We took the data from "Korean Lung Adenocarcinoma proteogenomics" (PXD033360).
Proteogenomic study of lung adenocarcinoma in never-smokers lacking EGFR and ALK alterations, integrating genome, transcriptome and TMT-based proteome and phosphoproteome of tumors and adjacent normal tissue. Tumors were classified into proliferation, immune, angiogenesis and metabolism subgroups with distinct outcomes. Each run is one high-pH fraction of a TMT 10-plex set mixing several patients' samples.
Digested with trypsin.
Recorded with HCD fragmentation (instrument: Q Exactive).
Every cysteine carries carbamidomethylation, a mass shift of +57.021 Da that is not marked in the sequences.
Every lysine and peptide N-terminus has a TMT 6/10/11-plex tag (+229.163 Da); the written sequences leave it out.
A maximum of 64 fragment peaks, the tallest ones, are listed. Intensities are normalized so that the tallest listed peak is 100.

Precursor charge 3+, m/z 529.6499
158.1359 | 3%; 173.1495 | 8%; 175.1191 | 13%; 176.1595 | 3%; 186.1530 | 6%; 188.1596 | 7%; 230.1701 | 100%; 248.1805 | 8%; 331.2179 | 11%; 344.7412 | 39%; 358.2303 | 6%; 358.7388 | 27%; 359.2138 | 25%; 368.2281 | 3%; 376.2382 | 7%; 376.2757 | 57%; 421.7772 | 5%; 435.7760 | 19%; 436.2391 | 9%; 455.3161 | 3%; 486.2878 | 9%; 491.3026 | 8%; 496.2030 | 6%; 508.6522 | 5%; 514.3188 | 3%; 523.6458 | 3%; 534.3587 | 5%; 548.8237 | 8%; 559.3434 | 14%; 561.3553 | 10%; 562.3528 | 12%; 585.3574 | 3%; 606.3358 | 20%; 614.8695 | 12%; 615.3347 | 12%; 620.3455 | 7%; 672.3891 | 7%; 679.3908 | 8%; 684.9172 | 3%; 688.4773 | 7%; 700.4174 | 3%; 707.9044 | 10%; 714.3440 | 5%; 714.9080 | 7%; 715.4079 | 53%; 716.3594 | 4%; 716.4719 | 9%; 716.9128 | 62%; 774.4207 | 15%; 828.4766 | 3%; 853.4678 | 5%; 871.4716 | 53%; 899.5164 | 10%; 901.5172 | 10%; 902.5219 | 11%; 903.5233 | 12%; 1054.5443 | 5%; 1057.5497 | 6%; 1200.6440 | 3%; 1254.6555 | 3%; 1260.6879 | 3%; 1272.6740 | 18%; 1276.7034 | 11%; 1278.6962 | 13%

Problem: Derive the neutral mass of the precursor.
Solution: First m/z − 1.00728, then × 3: 1585.928 Da.

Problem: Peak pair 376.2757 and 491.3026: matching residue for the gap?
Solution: Peak-to-peak difference 115.0269; matches aspartate (D), residue mass 115.0269.

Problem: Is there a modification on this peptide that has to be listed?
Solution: No, none to report.

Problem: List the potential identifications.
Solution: EKPGPEDK
Posterior probability: 0.99

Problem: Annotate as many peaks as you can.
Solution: tag ion (230.17); y1 (376.28); y6 (871.47); b2++ (358.74); b1 (359.21); b7++ (606.34); b4++ (435.78); y5 (774.42); y7++ (614.87); a1 (331.22); b2 (716.47); y6++ (436.24); b6++ (548.82); y2 (491.30); a2 (688.48); y3 (620.35); internal PGPED (496.20); y6-H2O (853.47); prec-H2O+++ (523.65)

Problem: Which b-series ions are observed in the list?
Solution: b1, b2, b4, b6 and b7.